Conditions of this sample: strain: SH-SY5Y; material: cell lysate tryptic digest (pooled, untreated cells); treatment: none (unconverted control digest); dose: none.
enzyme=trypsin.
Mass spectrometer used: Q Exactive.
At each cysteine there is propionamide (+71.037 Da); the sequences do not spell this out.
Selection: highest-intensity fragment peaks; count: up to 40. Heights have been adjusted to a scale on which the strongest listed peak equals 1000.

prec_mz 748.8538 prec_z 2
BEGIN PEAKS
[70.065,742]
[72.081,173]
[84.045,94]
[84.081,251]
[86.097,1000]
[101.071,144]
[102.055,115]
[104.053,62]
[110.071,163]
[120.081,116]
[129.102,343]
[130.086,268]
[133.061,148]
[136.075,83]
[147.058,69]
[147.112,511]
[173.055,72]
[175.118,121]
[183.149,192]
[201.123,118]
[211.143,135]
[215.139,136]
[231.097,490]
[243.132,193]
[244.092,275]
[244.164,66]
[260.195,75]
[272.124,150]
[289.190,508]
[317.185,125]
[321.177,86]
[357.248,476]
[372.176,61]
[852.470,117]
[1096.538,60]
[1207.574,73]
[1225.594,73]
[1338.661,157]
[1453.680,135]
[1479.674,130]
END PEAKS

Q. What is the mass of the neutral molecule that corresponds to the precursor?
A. A neutral mass of 1495.693 Da follows from (m/z − 1.00728) × 2.

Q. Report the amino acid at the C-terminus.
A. Lysine [K].

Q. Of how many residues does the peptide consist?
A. The peptide has 12 residues.

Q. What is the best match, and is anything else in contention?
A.
1) [+43.0058]-DLEEDHACIPIK (85%)

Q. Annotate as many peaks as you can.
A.
  70.065 imm(P)
  84.045 imm(E-H2O)
  84.081 imm(K-NH3)
  86.097 imm(L/I)
  102.055 imm(E)
  110.071 imm(H)
  129.102 y1-H2O
  130.086 y1-NH3
  147.112 y1
  183.149 IP-CO internal
  211.143 IP internal
  215.139 LE-CO internal
  243.132 LE internal
  260.195 y2
  272.124 b2
  357.248 y3
  372.176 LEE internal
  852.470 y7
  1096.538 y9
  1207.574 y10-H2O
  1225.594 y10
  1338.661 y11

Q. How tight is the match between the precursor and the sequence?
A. The computed m/z is 748.8561; the error is therefore -3.1 ppm.

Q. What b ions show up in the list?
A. b2.